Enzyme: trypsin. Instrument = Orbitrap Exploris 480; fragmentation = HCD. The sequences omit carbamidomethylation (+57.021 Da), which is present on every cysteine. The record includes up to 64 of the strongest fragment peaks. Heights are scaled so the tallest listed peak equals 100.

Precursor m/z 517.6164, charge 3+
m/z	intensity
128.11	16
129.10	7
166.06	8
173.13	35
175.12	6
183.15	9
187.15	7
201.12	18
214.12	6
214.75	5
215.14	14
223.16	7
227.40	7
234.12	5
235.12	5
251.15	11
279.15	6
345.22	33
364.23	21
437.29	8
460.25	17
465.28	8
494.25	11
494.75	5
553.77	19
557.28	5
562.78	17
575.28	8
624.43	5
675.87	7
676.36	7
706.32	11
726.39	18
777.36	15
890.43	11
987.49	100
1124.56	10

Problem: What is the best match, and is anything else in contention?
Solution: VTLIHPIAMDDGLR
Chance of being right: 0.99
Alternative assignments: none

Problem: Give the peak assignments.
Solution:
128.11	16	?
129.10	7	?
166.06	8	?
173.13	35	a2
175.12	6	y1
183.15	9	?
187.15	7	internal-TL-28
201.12	18	b2
214.12	6	?
214.75	5	?
215.14	14	internal-TL
223.16	7	internal-IH-28
227.40	7	?
234.12	5	?
235.12	5	internal-HP
251.15	11	internal-IH
279.15	6	?
345.22	33	y3
364.23	21	internal-LIH
437.29	8	?
460.25	17	y4
465.28	8	internal-TLIH
494.25	11	y9^2
494.75	5	?
553.77	19	y10-18^2
557.28	5	?
562.78	17	y10^2
575.28	8	y5
624.43	5	?
675.87	7	y12^2
676.36	7	y12^2 isotope
706.32	11	y6
726.39	18	y13^2
777.36	15	y7
890.43	11	?
987.49	100	y9
1124.56	10	y10

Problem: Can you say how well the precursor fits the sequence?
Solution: m/z (calc) = 517.6168; error = -0.8 ppm.

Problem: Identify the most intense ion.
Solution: m/z: 987.49 | Ion: y9 | Description: the last 9 residues (PIAMDDGLR), charge 1+